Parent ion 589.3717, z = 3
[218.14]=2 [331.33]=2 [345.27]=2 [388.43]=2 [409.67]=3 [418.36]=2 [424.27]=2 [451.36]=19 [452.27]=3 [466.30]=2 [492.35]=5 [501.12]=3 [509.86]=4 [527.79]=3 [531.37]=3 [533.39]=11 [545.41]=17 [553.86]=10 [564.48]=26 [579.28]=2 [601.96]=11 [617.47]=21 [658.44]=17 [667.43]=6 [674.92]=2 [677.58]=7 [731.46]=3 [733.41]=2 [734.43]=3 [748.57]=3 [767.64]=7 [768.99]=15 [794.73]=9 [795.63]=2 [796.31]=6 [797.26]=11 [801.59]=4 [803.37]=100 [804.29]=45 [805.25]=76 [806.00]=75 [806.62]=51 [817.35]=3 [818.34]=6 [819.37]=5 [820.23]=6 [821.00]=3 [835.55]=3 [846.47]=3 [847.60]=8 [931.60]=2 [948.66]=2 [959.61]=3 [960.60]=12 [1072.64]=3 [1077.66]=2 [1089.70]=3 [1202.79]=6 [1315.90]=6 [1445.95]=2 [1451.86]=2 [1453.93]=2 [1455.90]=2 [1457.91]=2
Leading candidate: (+304.21)-IDREISAILK(+304.21) (99%)
Modifications: a TMTpro tag on the N-terminus and a TMTpro tag on K10
Elemental formula: C67[13C]14H142N16[15N]4O22
Calculated mass: 1765.0959 Da
Matched intensity: 25%
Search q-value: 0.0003
Protein match: Carboxymethylenebutenolidase homolog (CMBL, Q96DG6)
Residues: 106-115
Species: Homo sapiens
Observed mass: 1765.093 Da
Annotation: [(451.36, "y1"), (452.27, "y1 iso1"), (509.86, "b6++"), (533.39, "b2"), (545.41, "b7++"), (564.48, "y2"), (601.96, "b8++"), (617.47, "y8++"), (658.44, "b9++"), (674.92, "y9++"), (677.58, "y3"), (748.57, "y4"), (801.59, "b4-NH3"), (835.55, "y5"), (931.60, "b5"), (948.66, "y6"), (1072.64, "b7-NH3"), (1077.66, "y7"), (1089.70, "b7"), (1202.79, "b8"), (1315.90, "b9")]

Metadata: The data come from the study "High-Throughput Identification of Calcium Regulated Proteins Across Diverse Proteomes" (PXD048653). Sample source (organism): Homo sapiens. The sample: strain: HEK293T; material: cell lysate, soluble fraction after heating; treatment: thermal gradient 42-62 °C (PISA); fraction: 2. Digestion protease: trypsin. Fragmentation by CID; spectra measured on Orbitrap Eclipse. MS2 resolution: low (0.5 m/z tolerance).